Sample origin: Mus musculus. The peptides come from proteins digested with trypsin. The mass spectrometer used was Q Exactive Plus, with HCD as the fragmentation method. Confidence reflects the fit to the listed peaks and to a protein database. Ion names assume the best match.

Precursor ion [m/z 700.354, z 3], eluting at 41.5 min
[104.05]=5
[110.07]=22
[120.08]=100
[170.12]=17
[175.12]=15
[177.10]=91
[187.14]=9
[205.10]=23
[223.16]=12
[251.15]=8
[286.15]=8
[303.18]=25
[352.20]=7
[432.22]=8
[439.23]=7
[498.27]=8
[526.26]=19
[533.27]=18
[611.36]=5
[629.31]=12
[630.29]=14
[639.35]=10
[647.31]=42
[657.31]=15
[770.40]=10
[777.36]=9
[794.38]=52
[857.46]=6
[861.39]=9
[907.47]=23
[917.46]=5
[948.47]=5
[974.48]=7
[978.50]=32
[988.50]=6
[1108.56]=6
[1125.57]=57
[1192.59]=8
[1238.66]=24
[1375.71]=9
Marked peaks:
  175.12 y1 +R
  303.18 y2 +Q
  432.22 y3 +E
  533.27 y4 +T
  647.31 y5 +N
  794.38 y6 +F
  907.47 y7 +L
  978.50 y8 +A
  1125.57 y9 +F
  1238.66 y10 +I
  1375.71 y11 +H
  205.10 b2 +GF
  861.39 b7
  974.48 b8 +I
  1192.59 b10 +FA
  286.15 y2-NH3
  629.31 y5-H2O
  630.29 y5-NH3
  777.36 y6-NH3
  1108.56 y9-NH3
  177.10 a2
  223.16 int. HI-CO
  251.15 int. HI
  352.20 int. K[hydroxyisobutyryl]H
  439.23 int. SK[hydroxyisobutyryl]H
  526.26 int. SSK[hydroxyisobutyryl]H
  104.05 M immonium
  110.07 H immonium
  120.08 F immonium
Hits:
- GFMSSK[hydroxyisobutyryl]HIFALFNTEQR, fairly confident
Elemental formula: C95H143N25O27S; Monoisotopic mass: 2098.0306 Da; Intensity explained: 87%; Backbone bonds with an ion: 12 of 16; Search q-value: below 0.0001; Organism: Mus musculus